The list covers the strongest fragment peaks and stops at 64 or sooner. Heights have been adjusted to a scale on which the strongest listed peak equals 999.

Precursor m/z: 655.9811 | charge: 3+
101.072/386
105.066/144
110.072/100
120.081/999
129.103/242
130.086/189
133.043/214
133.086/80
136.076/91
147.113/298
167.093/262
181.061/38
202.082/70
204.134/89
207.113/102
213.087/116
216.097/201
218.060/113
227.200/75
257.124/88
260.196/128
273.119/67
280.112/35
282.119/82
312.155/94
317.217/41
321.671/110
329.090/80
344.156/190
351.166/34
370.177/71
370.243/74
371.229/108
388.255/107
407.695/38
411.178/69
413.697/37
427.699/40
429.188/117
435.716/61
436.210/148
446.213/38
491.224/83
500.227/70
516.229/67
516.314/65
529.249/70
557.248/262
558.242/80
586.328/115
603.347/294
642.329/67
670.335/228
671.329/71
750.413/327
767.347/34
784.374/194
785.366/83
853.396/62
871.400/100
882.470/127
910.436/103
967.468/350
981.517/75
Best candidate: [Carbamidomethyl]-FSHQLNSQGC[Carbamidomethyl]FSQQIK (tentative); alternatively FSH[Carbamidomethyl]QLNSQGC[Carbamidomethyl]FSQQIK (speculative)
Peak labels (top candidate): imm Q 101.072, imm H 110.072, imm F 120.081, y1-H2O 129.103, y1-NH3 130.086, imm C(cam) 133.043, y1 147.113, internal NS 202.082, internal SQ 216.097, internal GC[Carbamidomethyl] 218.060, internal QQ 257.124, y2 260.196, internal SQG 273.119, internal SQQ 344.156, y3-H2O 370.243, y3-NH3 371.229, y3 388.255, b3-H2O 411.178, b7-NH3++ 427.699, b3 429.188, b7++ 436.210, internal FSQQ 491.224, y4 516.314, a4 529.249, b4 557.248, y5 603.347, b5 670.335, y6 750.413, b6-NH3 767.347, b6 784.374, b7-H2O 853.396, b7 871.400, y7 910.436, y8 967.468

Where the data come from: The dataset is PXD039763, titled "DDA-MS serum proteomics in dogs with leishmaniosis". Source organism: Canis lupus familiaris. Sample conditions: material: serum; extract: SCX elution 100 mM NH4HCO3. Peptides were generated by digestion with trypsin. MS instrument: Q Exactive.